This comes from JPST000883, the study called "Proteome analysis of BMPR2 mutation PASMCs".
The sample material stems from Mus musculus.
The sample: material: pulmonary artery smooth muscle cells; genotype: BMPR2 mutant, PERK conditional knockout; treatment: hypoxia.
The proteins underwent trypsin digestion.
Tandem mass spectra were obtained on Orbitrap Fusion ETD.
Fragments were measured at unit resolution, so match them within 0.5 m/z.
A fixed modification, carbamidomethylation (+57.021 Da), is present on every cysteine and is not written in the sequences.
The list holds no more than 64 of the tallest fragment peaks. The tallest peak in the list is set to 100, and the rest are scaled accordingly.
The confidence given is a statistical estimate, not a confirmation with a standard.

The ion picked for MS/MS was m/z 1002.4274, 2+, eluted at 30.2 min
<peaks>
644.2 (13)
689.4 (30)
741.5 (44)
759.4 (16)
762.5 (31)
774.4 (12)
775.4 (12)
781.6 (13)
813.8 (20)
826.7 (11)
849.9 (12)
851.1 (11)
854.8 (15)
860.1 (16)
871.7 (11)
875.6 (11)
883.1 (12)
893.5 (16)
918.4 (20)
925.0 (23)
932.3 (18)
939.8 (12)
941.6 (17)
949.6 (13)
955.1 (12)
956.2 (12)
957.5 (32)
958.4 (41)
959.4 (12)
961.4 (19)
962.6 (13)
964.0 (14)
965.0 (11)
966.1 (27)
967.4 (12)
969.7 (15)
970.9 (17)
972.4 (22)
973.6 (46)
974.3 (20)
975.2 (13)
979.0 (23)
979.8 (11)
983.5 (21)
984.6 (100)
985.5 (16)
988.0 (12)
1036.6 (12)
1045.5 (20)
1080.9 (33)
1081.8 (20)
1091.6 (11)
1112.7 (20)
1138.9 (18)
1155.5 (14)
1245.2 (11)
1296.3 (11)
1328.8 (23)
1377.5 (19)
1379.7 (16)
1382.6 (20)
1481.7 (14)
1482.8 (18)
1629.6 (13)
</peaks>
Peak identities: y5 = 644.2 | y6 +D = 759.4 | y8 +TT = 961.4 | y12 = 1382.6 | y14 +SC = 1629.6 | y6-H2O = 741.5 | y8 M+1 = 962.6
Proposed sequence: TCLSCSSSCTTDQVEIR (probable)
Calculated monoisotopic mass: 2002.8394 Da; Precursor mass error: +0.4 ppm; Backbone bonds with an ion: 5 of 16; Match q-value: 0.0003; Species: Mus musculus; Neutral mass: 2002.840 Da; Residues whose order the peaks leave open: T1-L3, S4-C5, S6-C9, Q13-R17